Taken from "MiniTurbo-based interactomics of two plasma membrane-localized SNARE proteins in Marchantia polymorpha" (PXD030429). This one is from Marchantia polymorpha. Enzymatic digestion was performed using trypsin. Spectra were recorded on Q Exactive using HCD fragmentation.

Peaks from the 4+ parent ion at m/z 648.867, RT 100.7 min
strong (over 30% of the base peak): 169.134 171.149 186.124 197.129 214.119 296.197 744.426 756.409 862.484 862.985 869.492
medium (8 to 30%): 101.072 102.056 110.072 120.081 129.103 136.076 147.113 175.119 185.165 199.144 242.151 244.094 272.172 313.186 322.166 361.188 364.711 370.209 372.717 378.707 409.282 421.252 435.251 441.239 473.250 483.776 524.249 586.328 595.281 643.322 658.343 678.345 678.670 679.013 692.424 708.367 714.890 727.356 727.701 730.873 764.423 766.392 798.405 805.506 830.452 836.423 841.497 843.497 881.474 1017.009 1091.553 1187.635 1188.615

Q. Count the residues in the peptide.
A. A total of 23 residues.

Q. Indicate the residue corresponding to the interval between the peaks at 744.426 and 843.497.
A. The gap amounts to 99.071; the matching residue is valine (V) at residue mass 99.068.

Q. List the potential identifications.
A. {"LM(ox)RPEIIPVVIQTNEVPSGKVEK": "99%"}

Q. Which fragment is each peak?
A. {"y1 +K": 147.11, "y7": 744.43, "y7++": 372.72, "y8 +V": 843.50, "y11 +TNE": 1187.64, "y12++ +Q": 658.34, "y13++ +I": 714.89, "y14++ +V": 764.42, "y16++ +PV": 862.48, "b5": 643.32, "b5++": 322.17, "b6 +I": 756.41, "b6++": 378.71, "b7 +I": 869.49, "b7++": 435.25, "b8++ +P": 483.78, "y1-H2O": 129.10, "b2-CH4SO": 197.13, "a7": 841.50, "internal PVV": 296.20, "internal PSGK": 370.21, "internal IPVV": 409.28, "imm(Q)": 101.07, "imm(E)": 102.06, "y16++ 13C": 862.99}

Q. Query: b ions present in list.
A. b5, b6, b7 and b8.